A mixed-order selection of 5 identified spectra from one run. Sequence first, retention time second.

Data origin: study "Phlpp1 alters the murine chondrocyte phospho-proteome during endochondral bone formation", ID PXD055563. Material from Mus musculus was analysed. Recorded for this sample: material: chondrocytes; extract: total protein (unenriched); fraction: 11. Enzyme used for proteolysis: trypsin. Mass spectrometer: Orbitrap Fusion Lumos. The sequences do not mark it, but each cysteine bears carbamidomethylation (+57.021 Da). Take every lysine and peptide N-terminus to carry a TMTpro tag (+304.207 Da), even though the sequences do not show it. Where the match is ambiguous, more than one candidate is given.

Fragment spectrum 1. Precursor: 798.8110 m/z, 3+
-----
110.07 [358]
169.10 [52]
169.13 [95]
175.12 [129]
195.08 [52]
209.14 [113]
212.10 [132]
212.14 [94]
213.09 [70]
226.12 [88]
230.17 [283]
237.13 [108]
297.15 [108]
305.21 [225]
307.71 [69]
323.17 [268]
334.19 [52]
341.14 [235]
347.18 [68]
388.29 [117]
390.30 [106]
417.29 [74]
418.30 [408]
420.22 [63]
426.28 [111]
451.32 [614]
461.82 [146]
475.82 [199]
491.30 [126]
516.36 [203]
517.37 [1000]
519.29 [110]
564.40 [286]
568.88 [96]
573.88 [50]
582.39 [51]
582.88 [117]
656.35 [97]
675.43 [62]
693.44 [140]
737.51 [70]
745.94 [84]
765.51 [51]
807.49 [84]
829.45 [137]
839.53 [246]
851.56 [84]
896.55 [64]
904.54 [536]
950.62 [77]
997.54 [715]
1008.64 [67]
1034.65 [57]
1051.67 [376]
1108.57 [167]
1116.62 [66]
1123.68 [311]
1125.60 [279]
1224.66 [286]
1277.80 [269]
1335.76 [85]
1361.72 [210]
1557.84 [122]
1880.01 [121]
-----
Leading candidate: KNVTLNPDPNEIK
Reliability: 0.99
Other possibilities: none
Peak annotations:
mz,ion
305.21,tag ion
341.14,internal PNE
426.28,b(2)++
451.32,y(1)
475.82,b(3)++
564.40,y(2)
573.88,b(5)-H2O++
582.88,b(5)++
675.43,y(3)-H2O
693.44,y(3)
737.51,b(1)
745.94,b(8)++
807.49,y(4)
829.45,y(12)++
851.56,b(2)
904.54,y(5)
950.62,b(3)
1034.65,b(4)-NH3
1051.67,b(4)
1116.62,y(7)
Elution time: 71.7 minutes

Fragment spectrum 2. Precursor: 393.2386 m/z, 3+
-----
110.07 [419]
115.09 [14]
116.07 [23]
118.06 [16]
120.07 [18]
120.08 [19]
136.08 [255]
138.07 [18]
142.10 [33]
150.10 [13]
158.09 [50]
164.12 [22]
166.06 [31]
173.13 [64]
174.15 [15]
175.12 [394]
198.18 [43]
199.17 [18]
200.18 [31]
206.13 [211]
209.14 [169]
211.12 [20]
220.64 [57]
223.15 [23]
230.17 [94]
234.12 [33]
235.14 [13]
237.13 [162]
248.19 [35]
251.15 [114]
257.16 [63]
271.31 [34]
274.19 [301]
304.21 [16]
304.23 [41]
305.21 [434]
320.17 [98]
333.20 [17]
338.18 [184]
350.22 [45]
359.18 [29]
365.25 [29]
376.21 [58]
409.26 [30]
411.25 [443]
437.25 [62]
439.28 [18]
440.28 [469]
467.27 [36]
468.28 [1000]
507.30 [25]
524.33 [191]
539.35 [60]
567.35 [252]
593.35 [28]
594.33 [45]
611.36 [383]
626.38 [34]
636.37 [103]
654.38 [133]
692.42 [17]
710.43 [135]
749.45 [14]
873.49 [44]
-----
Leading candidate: YVSLHVR
Reliability: 0.99
Other possibilities: none
Peak annotations:
mz,ion
110.07,Imm-H
136.08,Imm-Y
158.09,y(1)-NH3
175.12,y(1)
206.13,y(3)++
209.14,internal HV-CO
223.15,internal LH-CO
237.13,internal HV
251.15,internal LH
257.16,y(2)-NH3
274.19,y(2)
305.21,tag ion
320.17,internal SLH-H2O
338.18,internal SLH
350.22,internal LHV
411.25,y(3)
437.25,internal VSLH
440.28,a(1)
468.28,b(1)
507.30,y(4)-NH3
524.33,y(4)
539.35,a(2)
567.35,b(2)
593.35,y(5)-H2O
594.33,y(5)-NH3
611.36,y(5)
626.38,a(3)
636.37,b(3)-H2O
654.38,b(3)
692.42,y(6)-H2O
710.43,y(6)
749.45,b(4)-H2O
Elution time: 56.8 minutes

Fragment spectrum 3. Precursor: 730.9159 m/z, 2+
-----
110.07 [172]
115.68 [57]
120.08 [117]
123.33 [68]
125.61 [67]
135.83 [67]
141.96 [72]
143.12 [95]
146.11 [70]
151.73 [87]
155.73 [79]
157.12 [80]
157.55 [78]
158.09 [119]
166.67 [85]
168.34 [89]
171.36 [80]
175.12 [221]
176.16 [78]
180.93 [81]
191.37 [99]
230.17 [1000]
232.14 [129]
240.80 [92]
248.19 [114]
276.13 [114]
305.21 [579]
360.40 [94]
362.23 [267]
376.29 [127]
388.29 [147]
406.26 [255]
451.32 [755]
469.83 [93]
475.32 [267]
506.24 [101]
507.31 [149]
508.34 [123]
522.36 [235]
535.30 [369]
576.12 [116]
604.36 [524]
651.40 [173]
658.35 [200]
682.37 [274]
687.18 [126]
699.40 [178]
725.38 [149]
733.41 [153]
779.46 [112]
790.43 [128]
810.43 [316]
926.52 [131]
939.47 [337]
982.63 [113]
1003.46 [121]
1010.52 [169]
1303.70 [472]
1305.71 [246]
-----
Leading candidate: TEFQEAK
Reliability: 0.99
Other possibilities: none
Peak annotations:
mz,ion
120.08,Imm-F
305.21,tag ion
406.26,b(1)
451.32,y(1)
507.31,a(2)
522.36,y(2)
535.30,b(2)
651.40,y(3)
682.37,b(3)
779.46,y(4)
810.43,b(4)
926.52,y(5)
939.47,b(5)
1010.52,b(6)
Probably mixed in: GLEEGQAQAGQCPSLEGR (3+, m/z 731.03): y(1) 175.12, y(2) 232.14, b(2) 475.32, b(3) 604.36, y(6) 658.35, b(4) 733.41, b(5) 790.43, y(9) 1003.46
Elution time: 55.6 minutes

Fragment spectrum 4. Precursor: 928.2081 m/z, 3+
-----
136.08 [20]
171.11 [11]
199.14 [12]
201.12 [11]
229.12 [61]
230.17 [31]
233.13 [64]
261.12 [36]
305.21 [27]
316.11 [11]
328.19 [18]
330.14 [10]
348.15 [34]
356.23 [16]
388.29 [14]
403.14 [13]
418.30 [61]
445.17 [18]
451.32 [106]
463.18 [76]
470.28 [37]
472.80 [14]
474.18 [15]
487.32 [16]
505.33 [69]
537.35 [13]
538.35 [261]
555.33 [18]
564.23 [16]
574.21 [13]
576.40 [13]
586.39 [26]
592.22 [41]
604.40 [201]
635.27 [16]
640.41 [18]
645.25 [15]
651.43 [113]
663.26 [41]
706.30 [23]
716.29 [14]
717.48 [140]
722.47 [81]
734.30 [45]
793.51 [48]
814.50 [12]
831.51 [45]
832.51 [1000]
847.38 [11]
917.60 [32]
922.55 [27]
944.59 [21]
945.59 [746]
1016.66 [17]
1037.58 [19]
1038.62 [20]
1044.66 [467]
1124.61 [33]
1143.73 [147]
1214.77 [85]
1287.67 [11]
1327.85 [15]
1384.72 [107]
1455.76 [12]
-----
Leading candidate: LSVLDLVVALAPYSDEAAISK
Reliability: 0.99
Other possibilities: none
Peak annotations:
mz,ion
136.08,Imm-Y
171.11,internal VA
199.14,internal VV
201.12,internal IS
229.12,internal LD
233.13,internal PY-CO
261.12,internal PY
305.21,tag ion
316.11,internal DEA
328.19,internal VLD
330.14,internal PYS-H2O
348.15,internal PYS
403.14,internal SDEA
418.30,b(1)
451.32,y(1)
463.18,internal PYSD
487.32,b(2)-H2O
505.33,b(2)
538.35,y(2)
576.40,a(3)
586.39,b(3)-H2O
592.22,internal PYSDE
604.40,b(3)
651.43,y(3)
663.26,internal PYSDEA
717.48,b(4)
722.47,y(4)
793.51,y(5)
814.50,b(5)-H2O
832.51,b(5)
917.60,a(6)
922.55,y(6)
945.59,b(6)
1016.66,a(7)
1037.58,y(7)
1044.66,b(7)
1124.61,y(8)
1143.73,b(8)
1214.77,b(9)
1287.67,y(9)
1327.85,b(10)
1384.72,y(10)
1455.76,y(11)
Elution time: 133.1 minutes

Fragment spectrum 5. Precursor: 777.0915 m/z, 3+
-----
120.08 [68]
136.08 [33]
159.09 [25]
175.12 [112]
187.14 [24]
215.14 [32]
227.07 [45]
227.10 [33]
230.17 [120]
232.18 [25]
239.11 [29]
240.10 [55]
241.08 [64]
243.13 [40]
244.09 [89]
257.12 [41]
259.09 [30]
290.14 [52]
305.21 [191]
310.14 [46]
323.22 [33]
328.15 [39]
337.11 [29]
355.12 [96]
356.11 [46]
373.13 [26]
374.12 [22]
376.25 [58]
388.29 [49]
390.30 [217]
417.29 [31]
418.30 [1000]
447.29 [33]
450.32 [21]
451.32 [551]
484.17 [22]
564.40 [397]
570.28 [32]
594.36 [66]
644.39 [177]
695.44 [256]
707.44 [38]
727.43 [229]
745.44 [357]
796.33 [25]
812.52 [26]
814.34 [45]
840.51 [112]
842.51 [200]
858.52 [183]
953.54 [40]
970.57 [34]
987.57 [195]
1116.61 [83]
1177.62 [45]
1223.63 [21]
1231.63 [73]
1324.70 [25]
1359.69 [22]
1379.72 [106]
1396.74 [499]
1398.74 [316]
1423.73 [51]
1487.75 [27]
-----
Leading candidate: IPETLEEDQQFMLK
Reliability: 0.99
Other possibilities: none
Peak annotations:
mz,ion
120.08,Imm-F
187.14,internal TL-CO
215.14,internal TL
227.10,internal PE
241.08,internal EE-H2O
243.13,internal LE
244.09,internal DQ
257.12,internal QQ
259.09,internal EE
305.21,tag ion
310.14,internal PET-H2O
328.15,internal PET
355.12,internal EDQ-H2O
356.11,internal EED-H2O
373.13,internal EDQ
374.12,internal EED
390.30,a(1)
418.30,b(1)
451.32,y(1)
564.40,y(2)
570.28,internal PETLE
644.39,b(3)
695.44,y(3)
727.43,b(4)-H2O
745.44,b(4)
840.51,b(5)-H2O
842.51,y(4)
858.52,b(5)
953.54,y(5)-NH3
970.57,y(5)
987.57,b(6)
1116.61,b(7)
1231.63,b(8)
1359.69,b(9)
1487.75,b(10)
Elution time: 106.8 minutes